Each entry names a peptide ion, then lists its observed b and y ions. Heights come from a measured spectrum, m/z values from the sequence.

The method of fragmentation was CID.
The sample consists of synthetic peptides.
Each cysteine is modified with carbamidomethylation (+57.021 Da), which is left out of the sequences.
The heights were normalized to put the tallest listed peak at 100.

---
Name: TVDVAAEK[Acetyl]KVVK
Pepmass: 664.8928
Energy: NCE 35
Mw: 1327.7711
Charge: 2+
peaks:
- [914.567, 100, "y8"]
- [564.835, 98, "y10^2"]
- [843.530, 76, "y7"]
- [1128.662, 44, "y10"]
- [1182.673, 37, "b11"]
- [316.150, 34, "b3"]
- [772.493, 32, "y6"]
- [507.321, 30, "y9^2"]
- [643.450, 30, "y5"]
- [1083.604, 27, "b10"]
- [1013.635, 17, "y9"]
- [386.750, 15, "y6^2"]
- [457.787, 15, "y8^2"]
- [345.250, 11, "y3"]
- [984.536, 11, "b9"]
- [614.369, 10, "y11^2"]
- [415.219, 9, "b4"]
- [473.345, 9, "y4"]
- [856.441, 9, "b8"]
- [486.256, 8, "b5"]
- [246.181, 7, "y2"]
- [201.123, 6, "b2"]
- [492.772, 6, "b9^2"]
- [422.269, 5, "y7^2"]
- [542.306, 5, "b10^2"]
- [557.293, 4, "b6"]
- [686.336, 4, "b7"]
- [428.724, 2, "b8^2"]
- [591.840, 2, "b11^2"]

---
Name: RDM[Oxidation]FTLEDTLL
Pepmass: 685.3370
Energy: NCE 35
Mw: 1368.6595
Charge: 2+
peaks:
- [619.790, 100, "b10^2"]
- [563.248, 79, "b9^2"]
- [1125.488, 32, "b9"]
- [667.287, 24, "b5"]
- [909.413, 11, "b7"]
- [780.371, 10, "b6"]
- [245.186, 6, "y2"]
- [590.303, 6, "y5"]
- [1024.440, 5, "b8"]
- [461.261, 3, "y4"]
- [512.724, 3, "b8^2"]
- [566.239, 3, "b4"]
- [1238.572, 3, "b10"]
- [455.210, 2, "b7^2"]
- [703.387, 2, "y6"]
- [804.435, 2, "y7"]

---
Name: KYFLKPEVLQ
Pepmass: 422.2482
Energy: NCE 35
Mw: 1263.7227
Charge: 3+
peaks:
- [559.834, 100, "b9^2"]
- [503.292, 23, "b8^2"]
- [552.318, 17, "b4"]
- [568.821, 15, "y9^2"]
- [147.076, 10, "y1"]
- [680.413, 4, "b5"]
- [260.160, 3, "y2"]
- [439.234, 3, "b3"]
- [292.166, 2, "b2"]
- [413.755, 2, "y7^2"]
- [585.324, 2, "y5"]

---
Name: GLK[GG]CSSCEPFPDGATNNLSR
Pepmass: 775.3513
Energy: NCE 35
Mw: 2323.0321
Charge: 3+
peaks:
- [522.757, 100, "y10^2"]
- [1044.507, 45, "y10"]
- [1280.540, 31, "b10"]
- [644.818, 30, "y12^2"]
- [640.774, 23, "b10^2"]
- [832.427, 23, "y8"]
- [1036.419, 18, "b8"]
- [704.369, 17, "y6"]
- [573.281, 15, "b4"]
- [603.321, 12, "y5"]
- [747.345, 12, "b6"]
- [956.402, 12, "y17^2"]
- [746.813, 10, "b12^2"]
- [876.386, 10, "y16^2"]
- [413.251, 8, "b3"]
- [660.313, 8, "b5"]
- [947.454, 8, "y9"]
- [1077.471, 7, "y18^2"]
- [374.176, 6, "b6^2"]
- [709.339, 6, "y13^2"]
- [975.409, 6, "b17^2"]
- [861.367, 5, "b15^2"]
- [907.376, 5, "b7"]
- [1031.952, 5, "b18^2"]
- [596.291, 4, "y11^2"]
- [689.300, 4, "b11^2"]
- [416.717, 3, "y8^2"]
- [489.278, 3, "y4"]
- [567.239, 3, "b9^2"]
- [810.843, 3, "b14^2"]
- [918.388, 3, "b16^2"]
- [1191.575, 3, "y11"]
- [1288.628, 3, "y12"]
- [245.143, 2, "y4^2"]
- [262.151, 2, "y2"]
- [375.235, 2, "y3"]
- [474.231, 2, "y9^2"]
- [518.713, 2, "b8^2"]
- [789.354, 2, "y14^2"]
- [1075.468, 2, "b19^2"]
- [302.164, 1, "y5^2"]